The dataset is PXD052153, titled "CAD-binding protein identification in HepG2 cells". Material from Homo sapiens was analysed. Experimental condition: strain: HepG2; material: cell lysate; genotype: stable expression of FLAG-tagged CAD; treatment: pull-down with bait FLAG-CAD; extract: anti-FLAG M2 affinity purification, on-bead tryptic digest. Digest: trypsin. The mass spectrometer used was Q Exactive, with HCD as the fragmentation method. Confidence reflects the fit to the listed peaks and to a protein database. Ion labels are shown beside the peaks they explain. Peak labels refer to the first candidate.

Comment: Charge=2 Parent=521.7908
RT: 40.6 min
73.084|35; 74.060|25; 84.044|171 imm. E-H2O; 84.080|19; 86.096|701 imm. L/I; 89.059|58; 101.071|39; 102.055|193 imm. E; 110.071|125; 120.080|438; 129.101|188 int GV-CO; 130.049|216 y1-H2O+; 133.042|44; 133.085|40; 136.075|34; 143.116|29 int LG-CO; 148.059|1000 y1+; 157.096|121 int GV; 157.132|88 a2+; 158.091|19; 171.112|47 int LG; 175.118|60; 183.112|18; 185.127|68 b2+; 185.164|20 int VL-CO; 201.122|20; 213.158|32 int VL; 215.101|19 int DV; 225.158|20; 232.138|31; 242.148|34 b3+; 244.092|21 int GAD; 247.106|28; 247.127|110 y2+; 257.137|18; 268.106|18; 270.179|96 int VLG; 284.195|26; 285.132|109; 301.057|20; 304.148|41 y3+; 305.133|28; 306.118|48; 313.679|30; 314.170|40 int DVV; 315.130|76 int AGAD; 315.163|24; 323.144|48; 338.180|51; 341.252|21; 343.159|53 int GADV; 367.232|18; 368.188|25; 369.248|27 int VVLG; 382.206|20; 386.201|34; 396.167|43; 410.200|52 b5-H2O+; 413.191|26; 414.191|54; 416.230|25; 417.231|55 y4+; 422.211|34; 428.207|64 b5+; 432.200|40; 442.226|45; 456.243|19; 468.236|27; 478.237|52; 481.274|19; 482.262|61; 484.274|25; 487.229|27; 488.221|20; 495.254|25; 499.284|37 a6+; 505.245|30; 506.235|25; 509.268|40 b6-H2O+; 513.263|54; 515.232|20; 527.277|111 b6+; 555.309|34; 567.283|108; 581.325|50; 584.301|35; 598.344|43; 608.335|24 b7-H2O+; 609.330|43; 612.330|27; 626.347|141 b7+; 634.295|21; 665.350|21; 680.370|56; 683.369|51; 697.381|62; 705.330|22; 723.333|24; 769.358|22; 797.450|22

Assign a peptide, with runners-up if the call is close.
LAGADVVLGVE
Assignment confidence: 99%
Alternative assignments: nothing close

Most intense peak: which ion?
For m/z 148.059, the assignment is y1+: the last residue (E), charge 1+.

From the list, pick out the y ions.
y1, y2, y3 and y4.

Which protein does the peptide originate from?
Multifunctional protein CAD (CAD, P27708), residues 1271 to 1281.

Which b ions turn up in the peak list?
b2, b3, b5, b6 and b7.